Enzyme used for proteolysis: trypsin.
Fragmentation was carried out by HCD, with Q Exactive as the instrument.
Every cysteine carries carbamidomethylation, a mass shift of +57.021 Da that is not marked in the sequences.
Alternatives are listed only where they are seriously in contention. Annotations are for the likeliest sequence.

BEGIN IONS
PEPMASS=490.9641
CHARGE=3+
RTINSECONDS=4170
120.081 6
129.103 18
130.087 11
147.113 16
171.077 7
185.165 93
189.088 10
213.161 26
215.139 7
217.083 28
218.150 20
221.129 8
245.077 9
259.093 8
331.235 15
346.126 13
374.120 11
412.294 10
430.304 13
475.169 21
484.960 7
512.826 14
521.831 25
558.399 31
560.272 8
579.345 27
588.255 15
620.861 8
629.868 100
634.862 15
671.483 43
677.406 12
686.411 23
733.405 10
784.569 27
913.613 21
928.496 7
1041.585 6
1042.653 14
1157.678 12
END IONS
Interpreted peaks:
- 129.103: y1-H2O
- 130.087: y1-NH3
- 147.113: y1
- 185.165: a2
- 189.088: internal TD-CO
- 213.161: b2
- 215.139: internal LT
- 217.083: internal TD
- 218.150: y2
- 245.077: internal DE
- 259.093: internal EE
- 331.235: y3
- 346.126: internal TDE
- 374.120: internal DEE
- 412.294: y4-H2O
- 430.304: y4
- 475.169: internal TDEE
- 484.960: prec-H2O 3+
- 512.826: y9-H2O 2+
- 521.831: y9 2+
- 558.399: y5
- 579.345: y10 2+
- 620.861: y11-H2O 2+
- 629.868: y11 2+
- 671.483: y6
- 677.406: y12-H2O 2+
- 686.411: y12 2+
- 784.569: y7
- 913.613: y8
- 1041.585: b9
- 1042.653: y9
- 1157.678: y10
Top candidate: VLTDEEIIKVLAK (almost certain)
Error: -0.0 ppm | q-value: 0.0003